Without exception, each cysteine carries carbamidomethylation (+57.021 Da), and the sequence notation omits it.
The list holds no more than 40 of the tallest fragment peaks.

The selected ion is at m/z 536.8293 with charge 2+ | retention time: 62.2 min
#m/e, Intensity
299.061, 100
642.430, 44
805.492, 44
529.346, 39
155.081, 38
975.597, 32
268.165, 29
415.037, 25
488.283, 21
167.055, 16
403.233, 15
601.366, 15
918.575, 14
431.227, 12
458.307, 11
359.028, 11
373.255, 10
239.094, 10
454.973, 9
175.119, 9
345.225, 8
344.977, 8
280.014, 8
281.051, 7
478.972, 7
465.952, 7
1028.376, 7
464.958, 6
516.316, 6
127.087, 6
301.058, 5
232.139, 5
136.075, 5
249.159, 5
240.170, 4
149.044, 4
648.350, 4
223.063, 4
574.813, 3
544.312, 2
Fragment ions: y6 at 642.430, y7 at 805.492, y5 at 529.346, b2 at 155.081, y9 at 975.597, b3 at 268.165, a4 at 403.233, y8 at 918.575, b4 at 431.227, y4 at 458.307, y1 at 175.119, y3 at 345.225, a5 at 516.316, a2 at 127.087, y2 at 232.139, Y immonium at 136.075, a3 at 240.170, b5 at 544.312
Sequence: PGLYLALLGR
Conf.: 0.99
Modified residues: none; Formula: C51H85N13O12; Calculated mass: 1071.6441 Da; Bonds covered: 9 of 9; Protein: Neuferricin (CYB5D2, Q8WUJ1); Measured neutral mass: 1071.644 Da; Stretches of unproven order: none

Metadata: Sampled organism(s): Homo sapiens. Fragmentation method: HCD.